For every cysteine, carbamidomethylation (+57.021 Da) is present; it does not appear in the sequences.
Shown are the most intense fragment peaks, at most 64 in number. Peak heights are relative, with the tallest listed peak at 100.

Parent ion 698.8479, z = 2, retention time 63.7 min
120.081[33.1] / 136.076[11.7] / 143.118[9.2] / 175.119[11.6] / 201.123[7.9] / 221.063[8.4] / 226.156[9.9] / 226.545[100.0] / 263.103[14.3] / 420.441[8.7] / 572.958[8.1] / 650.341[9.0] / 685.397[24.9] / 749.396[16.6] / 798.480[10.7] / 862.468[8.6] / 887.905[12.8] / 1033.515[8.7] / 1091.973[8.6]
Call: FDTGNIVM[+15.9949]ITGGR
How sure: 0.90
Also possible: n/a
Modifications: oxidation on M8 | Chemical formula: C59H97N17O20S | Mass error: -0.3 ppm | Share of listed intensity explained: 37% | Stretches of unproven order: F1-D2, T3-N5, V7-G12
Annotated peaks: 120.08 is F immonium; 175.12 is y1; 263.10 is b2; 685.40 is y7-CH4SO; 749.40 is y7; 798.48 is y8-CH4SO; 862.47 is y8

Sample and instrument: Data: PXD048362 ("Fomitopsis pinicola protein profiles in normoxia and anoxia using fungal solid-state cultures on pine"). The sample was obtained from Fomitopsis pinicola. Protein cleavage by trypsin. Acquisition instrument: Orbitrap Exploris 480.